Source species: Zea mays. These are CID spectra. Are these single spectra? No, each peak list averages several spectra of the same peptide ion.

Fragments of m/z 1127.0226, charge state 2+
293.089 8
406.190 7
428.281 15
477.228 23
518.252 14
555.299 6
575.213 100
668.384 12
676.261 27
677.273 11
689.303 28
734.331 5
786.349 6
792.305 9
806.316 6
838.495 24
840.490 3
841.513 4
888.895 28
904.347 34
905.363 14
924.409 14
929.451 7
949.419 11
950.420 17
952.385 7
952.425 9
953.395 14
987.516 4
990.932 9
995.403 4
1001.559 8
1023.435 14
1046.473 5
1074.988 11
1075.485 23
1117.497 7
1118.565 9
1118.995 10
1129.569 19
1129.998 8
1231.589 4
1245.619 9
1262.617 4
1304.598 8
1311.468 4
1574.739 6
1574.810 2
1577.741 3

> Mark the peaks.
{"y4": 518.252, "y6": 734.331, "y8": 952.385, "y9": 1023.435, "y12": 1304.598, "y16++": 888.895, "y17++": 924.409, "b3": 406.190, "b4": 477.228, "b6": 689.303, "b7": 786.349, "b8": 949.419, "b9": 1046.473, "b10": 1117.497}

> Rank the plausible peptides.
LYEAPDPYPALASMTDQDQK - 0.99

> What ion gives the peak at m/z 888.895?
The ion observed at m/z 888.895 is y16++. It represents the last 16 residues (PDPYPALASMTDQDQK), charge 2+.

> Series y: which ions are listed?
y4, y6, y8, y9, y12, y16 and y17.

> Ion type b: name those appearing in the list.
b3, b4, b6, b7, b8, b9 and b10.